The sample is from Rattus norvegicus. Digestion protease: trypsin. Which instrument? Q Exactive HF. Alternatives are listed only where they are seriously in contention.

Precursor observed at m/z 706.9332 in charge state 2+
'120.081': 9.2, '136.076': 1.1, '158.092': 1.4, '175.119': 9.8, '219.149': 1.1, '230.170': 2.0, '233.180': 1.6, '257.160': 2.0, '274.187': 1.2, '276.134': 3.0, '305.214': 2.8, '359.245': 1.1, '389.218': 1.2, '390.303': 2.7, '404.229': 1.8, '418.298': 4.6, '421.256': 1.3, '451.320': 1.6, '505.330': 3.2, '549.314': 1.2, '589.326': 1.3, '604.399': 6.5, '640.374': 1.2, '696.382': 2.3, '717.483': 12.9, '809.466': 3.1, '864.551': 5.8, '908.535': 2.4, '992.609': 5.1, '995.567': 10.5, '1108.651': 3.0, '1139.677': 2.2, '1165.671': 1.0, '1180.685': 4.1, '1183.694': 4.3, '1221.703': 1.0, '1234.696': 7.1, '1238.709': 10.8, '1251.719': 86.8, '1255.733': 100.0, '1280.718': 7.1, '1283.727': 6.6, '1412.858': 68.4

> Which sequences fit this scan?
(tmtpro)-LSVLFQFVR
Estimated confidence: very strong, 99%
Also possible: nothing close

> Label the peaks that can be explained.
120.081 imm(F), 158.092 y1-17, 175.119 y1, 257.160 y2-17, 274.187 y2, 305.214 intact tag, 389.218 internal LFQ, 390.303 a1, 404.229 y3-17, 418.298 b1, 421.256 y3, 505.330 b2, 549.314 y4, 604.399 b3, 696.382 y5, 717.483 b4, 809.466 y6, 864.551 b5, 908.535 y7, 992.609 b6, 995.567 y8, 1139.677 b7, 1412.858 precursor

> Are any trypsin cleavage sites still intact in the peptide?
It has none.

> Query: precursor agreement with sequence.
Since the calculated m/z is 706.9329, the error works out to +0.4 ppm.

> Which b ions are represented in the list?
b1, b2, b3, b4, b5, b6 and b7.